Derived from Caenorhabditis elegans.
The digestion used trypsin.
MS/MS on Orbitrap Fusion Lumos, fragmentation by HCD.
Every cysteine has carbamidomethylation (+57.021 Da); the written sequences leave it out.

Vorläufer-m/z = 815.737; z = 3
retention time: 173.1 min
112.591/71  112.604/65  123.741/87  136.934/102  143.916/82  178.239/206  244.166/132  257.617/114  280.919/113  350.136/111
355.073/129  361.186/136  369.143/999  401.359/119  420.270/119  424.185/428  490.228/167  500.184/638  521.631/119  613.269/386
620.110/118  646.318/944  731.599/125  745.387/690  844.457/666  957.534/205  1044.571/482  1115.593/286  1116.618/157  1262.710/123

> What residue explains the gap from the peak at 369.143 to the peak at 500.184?
The residue matching the gap of 131.041 is methionine (M), residue mass 131.040.

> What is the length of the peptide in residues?
Peptide length = 23 residues.

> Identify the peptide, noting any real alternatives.
(pyro)-QAADMILLDDNFASIVVGVEEGR
Probability correct: 0.99

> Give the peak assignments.
* 361.186 = y3
* 369.143 = b4
* 490.228 = y4
* 500.184 = b5
* 613.269 = b6
* 646.318 = y6
* 745.387 = y7
* 844.457 = y8
* 957.534 = y9
* 1044.571 = y10

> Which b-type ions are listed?
b4, b5 and b6.

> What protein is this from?
Sodium/potassium-transporting ATPase subunit alpha (eat-6, P90735), residues 717 to 739.

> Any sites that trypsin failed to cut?
No, none.